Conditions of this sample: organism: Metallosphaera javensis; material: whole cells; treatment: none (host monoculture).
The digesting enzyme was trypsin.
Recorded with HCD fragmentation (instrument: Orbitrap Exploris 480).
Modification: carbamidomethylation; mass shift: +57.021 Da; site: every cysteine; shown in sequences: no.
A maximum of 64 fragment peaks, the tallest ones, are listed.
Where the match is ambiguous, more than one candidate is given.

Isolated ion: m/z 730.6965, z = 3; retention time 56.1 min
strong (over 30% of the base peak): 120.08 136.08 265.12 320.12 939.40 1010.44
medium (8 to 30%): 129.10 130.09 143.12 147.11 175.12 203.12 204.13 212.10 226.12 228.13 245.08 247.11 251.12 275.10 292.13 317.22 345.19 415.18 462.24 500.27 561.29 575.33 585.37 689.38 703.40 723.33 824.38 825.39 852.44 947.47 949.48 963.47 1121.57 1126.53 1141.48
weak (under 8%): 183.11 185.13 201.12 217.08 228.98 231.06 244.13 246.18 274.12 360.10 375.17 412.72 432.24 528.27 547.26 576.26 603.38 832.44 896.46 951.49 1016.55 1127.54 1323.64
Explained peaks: 147.11 is y1 +K | 246.18 is y2 +V | 575.33 is y5 +TDI | 703.40 is y7 +GA | 832.44 is y8 +E | 947.47 is y9 +D | 1323.64 is y12 +NYV | 949.48 is y17 2+ | 129.10 is y1-H2O | 130.09 is y1-NH3 | 275.10 is b2-H2O | 963.47 is b8-H2O | 1126.53 is b9-H2O | 265.12 is a2 | 375.17 is internal-YPN | 462.24 is internal-PNIH | 136.08 is immonium Y
Top hit: EYPNIHINYVDEGATDIVK, highly likely, 90%
Modified residues: none
Theoretical neutral mass: 2189.0641 Da
Explained intensity: 30%
Observed mass: 2189.068 Da